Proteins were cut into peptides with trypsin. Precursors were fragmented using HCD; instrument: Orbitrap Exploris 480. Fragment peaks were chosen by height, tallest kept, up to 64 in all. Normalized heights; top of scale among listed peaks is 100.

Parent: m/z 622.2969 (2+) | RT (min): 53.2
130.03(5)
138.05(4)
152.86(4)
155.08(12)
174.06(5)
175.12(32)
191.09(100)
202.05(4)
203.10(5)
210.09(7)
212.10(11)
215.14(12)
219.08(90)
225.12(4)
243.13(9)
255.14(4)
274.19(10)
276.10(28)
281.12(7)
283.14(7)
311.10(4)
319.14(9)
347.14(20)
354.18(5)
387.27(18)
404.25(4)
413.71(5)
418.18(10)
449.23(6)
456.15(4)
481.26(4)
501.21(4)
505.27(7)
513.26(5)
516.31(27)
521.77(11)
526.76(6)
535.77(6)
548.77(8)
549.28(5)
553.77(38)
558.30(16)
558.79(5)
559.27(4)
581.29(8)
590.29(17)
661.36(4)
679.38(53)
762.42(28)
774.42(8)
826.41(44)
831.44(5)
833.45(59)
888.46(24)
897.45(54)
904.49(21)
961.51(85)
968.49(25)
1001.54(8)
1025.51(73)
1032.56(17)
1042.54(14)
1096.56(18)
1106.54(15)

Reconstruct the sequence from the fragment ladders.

Precursor m/z = 622.2969, charge = 2+, neutral mass = 1242.579 Da.

y ions: C-terminus first, starting mass water plus a proton (19.018):
y1 175.12: +156.10 = R
y2 274.19: +99.07 = V
y3 387.27: +113.08 = L/I
y4 516.31: +129.04 = E
y5 679.38: +163.07 = Y
y6 826.41: +147.03 = M(+15.99)
y7 897.45: +71.04 = A
y8 968.49: +71.04 = A
y9 1025.51: +57.02 = G
Final y -> MH+: 218.08 = a gap (could be A + M(+15.99), or M + S, in either order)

b ladder, read from the N-terminal end, beginning with a proton (1.007):
b2 219.08: +218.07 = a gap (could be A + M(+15.99), or M + S, in either order)
b3 276.10: +57.02 = G
b4 347.14: +71.04 = A
b5 418.18: +71.04 = A

So far the sequence reads <gap 218.07>GAAM(+15.99)YELVR, with masses in place of the unread parts. Mass does not tell L from I, so L stands for either.

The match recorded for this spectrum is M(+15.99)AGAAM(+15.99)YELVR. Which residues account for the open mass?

218.07 = M(+15.99)A (calculated 218.073)
Whole peptide: calculated 1242.574 Da, measured 1242.579.

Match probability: 99%
Labelled peaks: 155.08: b2-64; 175.12: y1; 191.09: a2; 212.10: b3-64; 215.14: internal EL-28; 219.08: b2; 225.12: internal EL-18; 243.13: internal EL; 274.19: y2; 276.10: b3; 283.14: b4-64; 319.14: a4; 347.14: b4; 354.18: b5-64; 387.27: y3; 413.71: y6^2; 418.18: b5; 449.23: y7^2; 481.26: y9-64^2; 501.21: b6-64; 513.26: y9^2; 516.31: y4; 548.77: y10^2; 590.29: parent-64^2; 679.38: y5; 762.42: y6-64; 826.41: y6; 833.45: y7-64; 897.45: y7; 904.49: y8-64; 961.51: y9-64; 968.49: y8; 1025.51: y9